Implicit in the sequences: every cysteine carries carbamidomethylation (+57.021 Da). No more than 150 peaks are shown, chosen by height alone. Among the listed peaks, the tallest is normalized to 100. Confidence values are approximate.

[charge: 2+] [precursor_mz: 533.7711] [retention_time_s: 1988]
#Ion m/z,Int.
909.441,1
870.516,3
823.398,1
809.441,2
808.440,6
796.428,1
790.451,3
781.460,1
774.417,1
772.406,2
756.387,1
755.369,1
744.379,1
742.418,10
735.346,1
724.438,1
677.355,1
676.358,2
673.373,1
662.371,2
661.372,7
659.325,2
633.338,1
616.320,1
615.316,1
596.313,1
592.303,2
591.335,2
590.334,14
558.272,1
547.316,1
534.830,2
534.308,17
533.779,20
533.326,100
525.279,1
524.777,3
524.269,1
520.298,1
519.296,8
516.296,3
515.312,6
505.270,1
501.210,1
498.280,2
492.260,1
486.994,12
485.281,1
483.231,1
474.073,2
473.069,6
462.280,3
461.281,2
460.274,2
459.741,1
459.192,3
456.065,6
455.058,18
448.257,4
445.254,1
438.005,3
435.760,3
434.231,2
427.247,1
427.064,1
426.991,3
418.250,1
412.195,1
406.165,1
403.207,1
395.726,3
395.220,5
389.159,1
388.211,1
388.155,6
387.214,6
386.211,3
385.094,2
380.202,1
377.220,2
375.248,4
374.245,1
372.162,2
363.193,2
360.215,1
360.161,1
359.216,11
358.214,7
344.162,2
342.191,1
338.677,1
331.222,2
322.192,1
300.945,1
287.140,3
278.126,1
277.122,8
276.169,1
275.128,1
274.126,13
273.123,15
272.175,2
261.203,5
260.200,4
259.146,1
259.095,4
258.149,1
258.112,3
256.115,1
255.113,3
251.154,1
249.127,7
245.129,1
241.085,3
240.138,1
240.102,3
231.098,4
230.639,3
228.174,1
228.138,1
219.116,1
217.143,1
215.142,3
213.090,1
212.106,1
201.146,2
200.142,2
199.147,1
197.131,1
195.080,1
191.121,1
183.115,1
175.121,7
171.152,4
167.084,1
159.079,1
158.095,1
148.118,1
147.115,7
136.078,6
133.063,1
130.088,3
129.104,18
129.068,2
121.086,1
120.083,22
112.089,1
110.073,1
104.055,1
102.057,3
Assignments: 175.121: y1 +R, 276.169: y2 +T, 377.220: y3 +T, 448.257: y4 +A, 519.296: y5 +A, 590.334: y6 +A, 661.372: y7 +A, 808.440: y8 +F, 259.095: b2 +EE, 406.165: b3 +F, 158.095: y1-NH3, 259.146: y2-NH3, 241.085: b2-H2O, 388.155: b3-H2O, 459.192: b4-H2O, 102.057: a1, 231.098: a2, 112.089: imm. R-NH3, 120.083: imm. F, 121.086: imm. F iso1, 389.159: b3-H2O iso1, 520.298: y5 iso1, 591.335: y6 iso1, 662.371: y7 iso1, 809.441: y8 iso1
Top candidate: EEFAAAATTR (very strong, 99%)
Theoretical neutral mass: 1065.5091 Da | Precursor error: +17.4 ppm | Intensity explained: 18% | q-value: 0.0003 | Measured neutral mass: 1065.528 Da | Residues whose order the peaks leave open: none

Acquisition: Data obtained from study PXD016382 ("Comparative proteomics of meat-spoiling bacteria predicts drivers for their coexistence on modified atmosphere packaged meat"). The sample: material: bacterial cells; medium: meat simulation medium; time: exponential growth phase. Proteins were proteolysed with trypsin. Fragment spectra were generated by HCD and measured on Q Exactive HF-X.